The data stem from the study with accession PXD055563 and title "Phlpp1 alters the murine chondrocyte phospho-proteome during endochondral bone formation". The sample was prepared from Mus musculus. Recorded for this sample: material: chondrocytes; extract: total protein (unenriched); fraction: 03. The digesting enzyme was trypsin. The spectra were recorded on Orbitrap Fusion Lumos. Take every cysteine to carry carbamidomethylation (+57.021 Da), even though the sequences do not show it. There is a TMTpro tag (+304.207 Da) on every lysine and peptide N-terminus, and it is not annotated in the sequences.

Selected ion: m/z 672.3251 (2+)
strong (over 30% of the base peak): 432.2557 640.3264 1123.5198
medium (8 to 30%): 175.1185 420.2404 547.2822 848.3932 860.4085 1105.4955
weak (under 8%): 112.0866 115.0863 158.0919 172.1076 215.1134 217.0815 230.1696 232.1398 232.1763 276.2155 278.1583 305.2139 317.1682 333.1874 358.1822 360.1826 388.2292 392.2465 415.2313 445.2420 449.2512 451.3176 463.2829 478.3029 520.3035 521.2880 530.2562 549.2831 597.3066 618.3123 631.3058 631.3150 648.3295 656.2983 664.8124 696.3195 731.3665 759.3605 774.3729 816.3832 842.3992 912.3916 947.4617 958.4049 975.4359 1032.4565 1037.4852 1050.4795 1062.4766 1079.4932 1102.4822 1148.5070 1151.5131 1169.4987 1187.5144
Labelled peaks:
y1	175.1185
y2	232.1398
y3	333.1874
y4	432.2557
y5	547.2822
y6	648.3295
b1	420.2404
b2	549.2831
b3	696.3195
b5	912.3916
y1-NH3	158.0919
y2-NH3	215.1134
y4-NH3	415.2313
y5-NH3	530.2562
y6-NH3	631.3058
y7-CH4SO	731.3665
y8-CH4SO	860.4085
b5-CH4SO	848.3932
b6-CH4SO	947.4617
b8-H2O	1151.5131
a1	392.2465
a2	521.2880
p-CH4SO 2+	640.3264
Imm-R-NH3	112.0866
cleaved tag	305.2139
Best hit: DEM[Oxidation]TDVTGR
How sure: 0.99
PTMs: oxidation on M3
Theoretical neutral mass: 1342.6359 Da
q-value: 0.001
Source protein: Protein argonaute-2 (Ago2, Q8CJG0)
Location: 404-412
Residues the ladder does not order: none